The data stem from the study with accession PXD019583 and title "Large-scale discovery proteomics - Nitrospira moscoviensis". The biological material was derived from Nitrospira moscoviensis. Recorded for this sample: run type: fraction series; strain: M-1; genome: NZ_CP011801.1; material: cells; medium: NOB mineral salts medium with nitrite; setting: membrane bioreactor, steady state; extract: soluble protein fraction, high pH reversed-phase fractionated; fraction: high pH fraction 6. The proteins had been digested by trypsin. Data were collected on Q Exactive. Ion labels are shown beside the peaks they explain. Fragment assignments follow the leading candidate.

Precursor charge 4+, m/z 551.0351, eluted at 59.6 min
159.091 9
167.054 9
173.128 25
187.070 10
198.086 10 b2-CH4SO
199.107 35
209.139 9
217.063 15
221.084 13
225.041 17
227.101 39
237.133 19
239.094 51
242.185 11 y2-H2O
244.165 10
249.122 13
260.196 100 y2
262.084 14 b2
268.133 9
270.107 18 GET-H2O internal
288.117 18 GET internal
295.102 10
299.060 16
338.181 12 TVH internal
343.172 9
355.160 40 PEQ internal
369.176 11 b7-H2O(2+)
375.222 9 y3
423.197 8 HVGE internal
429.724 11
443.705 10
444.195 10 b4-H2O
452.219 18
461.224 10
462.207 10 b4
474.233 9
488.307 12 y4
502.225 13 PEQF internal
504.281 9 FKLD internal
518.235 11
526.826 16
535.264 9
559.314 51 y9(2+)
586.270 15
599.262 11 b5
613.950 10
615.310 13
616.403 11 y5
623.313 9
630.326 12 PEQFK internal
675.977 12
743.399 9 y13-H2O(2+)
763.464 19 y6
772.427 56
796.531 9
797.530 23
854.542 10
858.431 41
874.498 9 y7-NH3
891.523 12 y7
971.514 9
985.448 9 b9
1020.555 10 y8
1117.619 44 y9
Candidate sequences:
1. M[+15.9949]NTVHVGETVPEQFKLDLK (99%)
Molecular formula: C97H157N25O31S
Calculated mass: 2200.1198 Da
Matched intensity: 45%
Cleavages seen: 12 of 18
Source protein: Bacterioferritin (bfrB, A0A0K2G8K8)
Taxon: Nitrospira moscoviensis
Stretches of unproven order: M1-N2, T3-V4, V6-T9, L18-K19